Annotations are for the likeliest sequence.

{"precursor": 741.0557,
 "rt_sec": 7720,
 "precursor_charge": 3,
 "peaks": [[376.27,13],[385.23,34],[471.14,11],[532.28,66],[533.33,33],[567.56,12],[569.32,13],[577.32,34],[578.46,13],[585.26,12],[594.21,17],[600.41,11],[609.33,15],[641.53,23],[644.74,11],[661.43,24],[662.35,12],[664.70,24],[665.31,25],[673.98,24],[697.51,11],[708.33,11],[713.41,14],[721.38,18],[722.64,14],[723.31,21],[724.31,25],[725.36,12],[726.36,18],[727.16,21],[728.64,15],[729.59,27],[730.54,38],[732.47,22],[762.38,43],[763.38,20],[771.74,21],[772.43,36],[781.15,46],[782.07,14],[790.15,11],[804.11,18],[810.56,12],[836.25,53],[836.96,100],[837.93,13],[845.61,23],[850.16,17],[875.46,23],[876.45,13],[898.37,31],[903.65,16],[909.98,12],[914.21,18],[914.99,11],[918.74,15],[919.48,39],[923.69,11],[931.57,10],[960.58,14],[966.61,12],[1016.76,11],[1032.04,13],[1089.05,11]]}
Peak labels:
385.23 → y3 +PLR
532.28 → y4 +F
661.43 → y5 +E
762.38 → y6 +T
875.46 → y7 +L
577.32 → b3 +(tmt)-YIA
609.33 → b8++
673.98 → b9++ +E
730.54 → b10++ +L
781.15 → b11++ +T
845.61 → b12++ +E
600.41 → b8-H2O++
578.46 → b3 13C
662.35 → y5 13C
763.38 → y6 13C
876.45 → y7 13C
Proposed peptide: (tmt)-YIAPC(nem)LDSELTEFPLR, probability 99%
PTMs: a TMT 6/10/11-plex tag on the N-terminus and N-ethylmaleimide on C5
Calculated mass: 2220.1339 Da
Precursor mass error: +5.1 ppm
Protein: SPARC (Sparc, P07214)
Position in protein: 150-165
Measured neutral mass: 2220.145 Da
Order not fixed by the main ion series: Y1-A3, P4-S8, P14-R16

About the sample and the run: In terms of species, the sample is from Mus musculus. Digest: trypsin. Fragmentation by CID; spectra measured on LTQ Orbitrap Velos. Fragment tolerance: 0.5 m/z.